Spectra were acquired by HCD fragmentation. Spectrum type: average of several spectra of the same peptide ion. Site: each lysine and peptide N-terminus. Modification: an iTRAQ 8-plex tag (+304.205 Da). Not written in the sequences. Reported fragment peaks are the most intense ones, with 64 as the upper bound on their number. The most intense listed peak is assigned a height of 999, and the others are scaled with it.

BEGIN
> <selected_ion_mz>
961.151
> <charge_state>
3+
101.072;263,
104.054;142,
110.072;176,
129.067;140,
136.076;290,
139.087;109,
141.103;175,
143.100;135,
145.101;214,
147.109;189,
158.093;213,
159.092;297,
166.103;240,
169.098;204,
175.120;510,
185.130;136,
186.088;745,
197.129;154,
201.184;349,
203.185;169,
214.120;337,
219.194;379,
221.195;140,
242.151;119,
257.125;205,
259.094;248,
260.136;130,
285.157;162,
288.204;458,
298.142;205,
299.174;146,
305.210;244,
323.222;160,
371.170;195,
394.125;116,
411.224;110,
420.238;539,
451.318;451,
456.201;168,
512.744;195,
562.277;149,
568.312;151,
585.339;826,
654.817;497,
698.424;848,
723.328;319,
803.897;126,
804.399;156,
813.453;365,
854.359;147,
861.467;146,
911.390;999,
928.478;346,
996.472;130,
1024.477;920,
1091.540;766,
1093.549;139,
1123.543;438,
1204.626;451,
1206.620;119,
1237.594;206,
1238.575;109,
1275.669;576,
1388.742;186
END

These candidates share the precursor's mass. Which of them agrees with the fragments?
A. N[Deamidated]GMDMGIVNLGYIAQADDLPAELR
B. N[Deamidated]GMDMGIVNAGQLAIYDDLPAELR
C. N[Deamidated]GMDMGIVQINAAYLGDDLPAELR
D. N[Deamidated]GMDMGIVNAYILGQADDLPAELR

Candidate B.

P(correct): 99%
Fragment assignments:
mz,ion
101.072,Q immonium
104.054,M immonium
129.067,internal AG
136.076,Y immonium
141.103,internal PA-CO
158.093,y1-NH3+
169.098,internal PA
175.120,y1+
185.130,internal LA
186.088,internal NA
214.120,internal VN
242.151,internal QL
257.125,internal AGQ
285.157,internal VNA
288.204,y2+
298.142,internal PAE
299.174,internal GQL
305.210,tag ion
371.170,internal NAGQ
394.125,internal YDD
411.224,internal LPAE
420.238,b1+
568.312,y5-NH3+
585.339,y5+
698.424,y6+
723.328,b4+
813.453,y7+
854.359,b5+
911.390,b6+
928.478,y8+
996.472,a7+
1024.477,b7+
1091.540,y9+
1123.543,b8+
1204.626,y10+
1237.594,b9+
1275.669,y11+
1388.742,y12+